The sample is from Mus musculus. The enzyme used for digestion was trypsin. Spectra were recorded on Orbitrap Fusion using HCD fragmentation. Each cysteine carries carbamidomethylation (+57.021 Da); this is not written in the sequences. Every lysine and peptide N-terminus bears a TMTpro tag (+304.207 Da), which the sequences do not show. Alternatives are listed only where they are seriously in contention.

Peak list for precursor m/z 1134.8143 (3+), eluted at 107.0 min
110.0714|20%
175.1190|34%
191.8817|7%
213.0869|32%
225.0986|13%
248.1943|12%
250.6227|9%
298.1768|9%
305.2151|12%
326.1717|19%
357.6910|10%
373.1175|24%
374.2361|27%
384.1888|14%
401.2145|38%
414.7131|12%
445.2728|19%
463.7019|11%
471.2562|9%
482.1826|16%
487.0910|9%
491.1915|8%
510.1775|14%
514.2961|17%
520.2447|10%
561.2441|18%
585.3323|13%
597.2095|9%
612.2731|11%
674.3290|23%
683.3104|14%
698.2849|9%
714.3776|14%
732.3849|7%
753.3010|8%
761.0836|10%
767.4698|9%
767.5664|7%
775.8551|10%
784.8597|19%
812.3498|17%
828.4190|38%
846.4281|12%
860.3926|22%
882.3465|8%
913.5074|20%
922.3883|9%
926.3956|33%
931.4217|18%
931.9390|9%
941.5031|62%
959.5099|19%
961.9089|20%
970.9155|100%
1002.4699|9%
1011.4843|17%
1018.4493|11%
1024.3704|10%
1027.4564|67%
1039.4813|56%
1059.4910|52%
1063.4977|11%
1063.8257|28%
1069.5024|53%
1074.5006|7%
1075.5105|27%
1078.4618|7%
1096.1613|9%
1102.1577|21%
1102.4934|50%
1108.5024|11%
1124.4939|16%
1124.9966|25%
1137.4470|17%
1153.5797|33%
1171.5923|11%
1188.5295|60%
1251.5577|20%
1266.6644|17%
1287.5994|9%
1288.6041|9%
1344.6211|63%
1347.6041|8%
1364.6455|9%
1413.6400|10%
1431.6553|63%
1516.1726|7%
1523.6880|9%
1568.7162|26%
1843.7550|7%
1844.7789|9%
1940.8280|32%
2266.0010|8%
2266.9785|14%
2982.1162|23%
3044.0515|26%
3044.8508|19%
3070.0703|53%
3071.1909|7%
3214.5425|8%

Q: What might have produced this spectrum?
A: S[Phospho]AS[Phospho]AENIPDLPCDHSGVEGAAGELCPER
Chance of being right: 99%
Other contenders: n/a

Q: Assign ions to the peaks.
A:
* 110.0714 = imm. H
* 175.1190 = y1
* 213.0869 = int PD
* 225.0986 = int HS
* 305.2151 = whole tag
* 326.1717 = int IPD
* 373.1175 = int PCD
* 384.1888 = y3-NH3
* 401.2145 = y3
* 445.2728 = b2-H3PO4
* 510.1775 = int PCDH
* 561.2441 = y4
* 597.2095 = int PCDHS
* 612.2731 = b3-H3PO4
* 674.3290 = y5
* 683.3104 = b4-H3PO4
* 698.2849 = int PDLPCD
* 775.8551 = y15-H2O^2
* 784.8597 = y15^2
* 812.3498 = b5-H3PO4
* 860.3926 = y7
* 922.3883 = y17^2
* 926.3956 = b6-H3PO4
* 931.4217 = y8
* 961.9089 = y18-H2O^2
* 970.9155 = y18^2
* 1002.4699 = y9
* 1018.4493 = y19-H2O^2
* 1024.3704 = b6
* 1027.4564 = y19^2
* 1039.4813 = b7-H3PO4
* 1059.4910 = y10
* 1102.1577 = precursor-H3PO4^3
* 1102.4934 = precursor-H3PO4^3 isotope
* 1124.4939 = y21-H2O^2
* 1124.9966 = y21-H2O^2 isotope
* 1137.4470 = b7
* 1188.5295 = y11
* 1251.5577 = b9-H3PO4
* 1287.5994 = y12
* 1288.6041 = y12 isotope
* 1344.6211 = y13
* 1364.6455 = b10-H3PO4
* 1413.6400 = y14-H2O
* 1431.6553 = y14
* 1568.7162 = y15
* 1843.7550 = y17
* 1940.8280 = y18
* 2266.0010 = y21

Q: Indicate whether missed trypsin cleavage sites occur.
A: No missed sites.

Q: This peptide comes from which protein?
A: Biotin--protein ligase (Hlcs, Q920N2), residues 122 to 149.

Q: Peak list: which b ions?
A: b6 and b7.

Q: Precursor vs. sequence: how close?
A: The calculated m/z is 1134.8162, so the error is -1.7 ppm.